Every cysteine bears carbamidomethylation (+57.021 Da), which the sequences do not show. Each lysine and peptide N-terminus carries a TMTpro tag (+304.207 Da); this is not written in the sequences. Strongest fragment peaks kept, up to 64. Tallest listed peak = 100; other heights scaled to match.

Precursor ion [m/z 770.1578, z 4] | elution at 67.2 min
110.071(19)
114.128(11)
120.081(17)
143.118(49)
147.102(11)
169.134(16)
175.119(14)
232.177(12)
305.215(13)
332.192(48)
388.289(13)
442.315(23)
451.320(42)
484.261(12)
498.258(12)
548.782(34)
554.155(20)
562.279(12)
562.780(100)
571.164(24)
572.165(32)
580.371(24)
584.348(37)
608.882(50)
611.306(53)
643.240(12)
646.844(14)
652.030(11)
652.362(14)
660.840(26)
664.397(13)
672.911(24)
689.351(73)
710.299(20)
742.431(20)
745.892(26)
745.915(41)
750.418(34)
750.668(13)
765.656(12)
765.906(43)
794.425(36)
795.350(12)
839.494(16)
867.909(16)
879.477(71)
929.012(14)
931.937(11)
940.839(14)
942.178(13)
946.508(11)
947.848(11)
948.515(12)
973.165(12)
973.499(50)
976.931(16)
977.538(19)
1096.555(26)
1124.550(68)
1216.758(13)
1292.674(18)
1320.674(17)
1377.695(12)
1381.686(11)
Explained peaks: 451.320 y1 +K | 442.315 y2^2+ +K | 580.371 y4^2+ +FE | 1216.758 y5 +G | 608.882 y5^2+ | 672.911 y6^2+ +Q | 794.425 y7^2+ +Y(ph) | 879.477 y9^2+ +GI | 929.012 y10^2+ +V | 977.538 y11^2+ +P | 652.030 y11^3+ | 332.192 b3^2+ +RSD | 498.258 b7^2+ | 1124.550 b8 +E | 562.780 b8^2+ | 611.306 b9^2+ +P | 1320.674 b10 +V | 660.840 b10^2+ | 1377.695 b11 +G | 689.351 b11^2+ | 745.892 b12^2+ +I | 664.397 y6-NH3^2+ | 1096.555 a8 | 1292.674 a10 | 765.656 prec-H2O^4+ | 765.906 prec-NH3^4+ | 120.081 immonium F | 305.215 tag ion | 652.362 y11^3+ isotope
Peptide call: RSDSASSEPVGIY(ph)QGFEKK [99%]
Mods: phosphorylation on Y13 | Protein match: Protein kinase C delta type (PRKCD, Q05655) | Measured neutral mass: 3076.602 Da | Stretches of unproven order: R1-D3, S4-S7, F16-E17

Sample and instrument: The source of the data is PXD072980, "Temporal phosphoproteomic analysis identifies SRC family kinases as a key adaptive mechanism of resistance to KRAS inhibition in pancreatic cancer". Species: Homo sapiens. The sample: material: pancreatic cancer cells. The proteins had been digested by trypsin. Fragmentation by HCD; spectra measured on Orbitrap Exploris 480.